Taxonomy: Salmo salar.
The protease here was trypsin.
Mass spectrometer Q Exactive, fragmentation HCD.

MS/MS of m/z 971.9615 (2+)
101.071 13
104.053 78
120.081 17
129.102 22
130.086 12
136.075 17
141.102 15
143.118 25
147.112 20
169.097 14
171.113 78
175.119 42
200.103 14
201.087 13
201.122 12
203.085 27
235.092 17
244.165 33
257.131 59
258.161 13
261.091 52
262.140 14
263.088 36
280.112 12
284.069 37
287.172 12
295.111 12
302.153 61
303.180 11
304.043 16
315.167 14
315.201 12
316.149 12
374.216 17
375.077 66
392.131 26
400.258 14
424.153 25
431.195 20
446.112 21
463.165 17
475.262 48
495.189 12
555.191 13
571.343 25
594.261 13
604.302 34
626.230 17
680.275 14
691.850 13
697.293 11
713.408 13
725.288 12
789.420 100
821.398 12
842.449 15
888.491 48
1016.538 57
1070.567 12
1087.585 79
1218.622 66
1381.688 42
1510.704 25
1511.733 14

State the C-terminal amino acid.
Residue: arginine (R).

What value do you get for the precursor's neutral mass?
The calculation (m/z − 1.00728) × 2 returns 1941.908 Da.

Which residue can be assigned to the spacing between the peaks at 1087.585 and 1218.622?
They sit 131.037 apart, and that matches methionine (M) (residue mass 131.040).

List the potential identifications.
VAMMEYMAQVK(+57.02)ETAQR
Estimated confidence: 90%

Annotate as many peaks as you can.
101.071 -> imm Q, 104.053 -> imm M, 136.075 -> imm Y, 143.118 -> a2, 171.113 -> b2, 175.119 -> y1, 200.103 -> internal-AQ, 203.085 -> internal-AM, 235.092 -> internal-MM-CO, 261.091 -> internal-ME, 263.088 -> internal-MM, 287.172 -> internal-K(+57.02)E-CO, 295.111 -> internal-YM, 302.153 -> b3, 303.180 -> y2, 315.167 -> internal-K(+57.02)E, 374.216 -> y3, 392.131 -> internal-MME, 424.153 -> internal-MEY, 463.165 -> internal-AMME, 475.262 -> y4, 495.189 -> internal-EYMA, 555.191 -> internal-MMEY, 604.302 -> y5, 725.288 -> b6, 789.420 -> y6, 821.398 -> y13 2+, 888.491 -> y7, 1016.538 -> y8, 1070.567 -> y9-NH3, 1087.585 -> y9, 1218.622 -> y10, 1381.688 -> y11

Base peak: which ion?
m/z 789.420 is assigned as y6, that is, the last 6 residues (KETAQR), charge 1+.